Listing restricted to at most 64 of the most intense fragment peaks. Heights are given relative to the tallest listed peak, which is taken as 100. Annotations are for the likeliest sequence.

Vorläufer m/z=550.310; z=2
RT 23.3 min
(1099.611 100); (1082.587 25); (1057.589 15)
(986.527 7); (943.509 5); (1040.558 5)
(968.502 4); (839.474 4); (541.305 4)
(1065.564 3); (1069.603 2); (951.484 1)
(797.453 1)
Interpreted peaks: y7 = 943.51 | b6 = 839.47 | b7 +E = 968.50 | b7-NH3 = 951.48 | precursor-H2O++ = 541.31 | precursor = 1099.61
Likeliest peptide: RPRSWREL [90%]
PTMs: none | Theoretical neutral mass: 1098.6047 Da | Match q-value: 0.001 | Order not shown by the fragments: P2-R6

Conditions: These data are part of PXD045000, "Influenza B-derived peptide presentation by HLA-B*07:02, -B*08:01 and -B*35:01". The sample was sourced from Homo sapiens. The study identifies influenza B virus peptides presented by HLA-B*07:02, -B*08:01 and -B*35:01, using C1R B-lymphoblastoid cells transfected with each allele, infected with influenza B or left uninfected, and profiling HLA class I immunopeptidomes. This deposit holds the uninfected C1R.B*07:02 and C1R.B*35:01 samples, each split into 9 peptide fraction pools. Sample details: strain: C1R.B*07:02; material: B-lymphoblastoid cells; genotype: transfected with HLA-B*07:02; treatment: uninfected; extract: HLA class I peptides immunopurified with W6/32 antibody; fraction: pool 5. These are peptides measured without any protease digest. Mass spectrometer used: Q Exactive.